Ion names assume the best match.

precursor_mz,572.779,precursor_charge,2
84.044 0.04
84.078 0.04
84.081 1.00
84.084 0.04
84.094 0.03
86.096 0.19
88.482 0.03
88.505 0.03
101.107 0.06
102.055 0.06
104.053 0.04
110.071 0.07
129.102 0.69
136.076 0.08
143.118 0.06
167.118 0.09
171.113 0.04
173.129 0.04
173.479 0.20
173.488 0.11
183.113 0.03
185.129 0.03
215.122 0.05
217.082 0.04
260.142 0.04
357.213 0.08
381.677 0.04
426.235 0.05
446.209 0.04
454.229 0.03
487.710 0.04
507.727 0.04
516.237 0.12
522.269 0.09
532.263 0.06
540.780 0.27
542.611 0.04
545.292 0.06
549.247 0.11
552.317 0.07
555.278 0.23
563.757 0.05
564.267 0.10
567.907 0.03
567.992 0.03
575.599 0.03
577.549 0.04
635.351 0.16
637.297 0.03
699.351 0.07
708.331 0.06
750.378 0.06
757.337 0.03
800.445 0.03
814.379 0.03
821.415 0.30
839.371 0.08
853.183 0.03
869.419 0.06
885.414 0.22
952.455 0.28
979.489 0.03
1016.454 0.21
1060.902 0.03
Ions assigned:
552.317  y4+
699.351  y5+ +M[Oxidation]
814.379  y6+ +D
885.414  y7+ +A
1016.454  y8+ +M
260.142  b2+ +KM
446.209  b4+ +AD
635.351  y5-CH4SO+
750.378  y6-CH4SO+
821.415  y7-CH4SO+
952.455  y8-CH4SO+
101.107  a1+
540.780  parent-CH4SO++
564.267  parent-NH3++
84.081  Imm-K-NH3
86.096  Imm-L/I
104.053  Imm-M
136.076  Imm-Y
Rank 1: KMADM[Oxidation]YTRL
Probability correct: 99%
Close rivals: n/a
Cleavages seen: 5 of 8
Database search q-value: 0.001
Protein match: Isovaleryl-CoA dehydrogenase, mitochondrial (IVD, P26440)
Neutral mass: 1143.543 Da

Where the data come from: Species: Homo sapiens. Sample conditions: run type: fraction series; strain: SK-N-MC expressing HLA-A*02:01; material: cells; health: Ewing sarcoma; treatment: interferon gamma; dose: 100 IU/mL; time: 24 h; extract: HLA class I peptides (bb7.2 immunoprecipitation); fraction: 9. The experiment did not involve protease digestion of the sample. The measurements used Orbitrap Fusion as the mass spectrometer and HCD for fragmentation.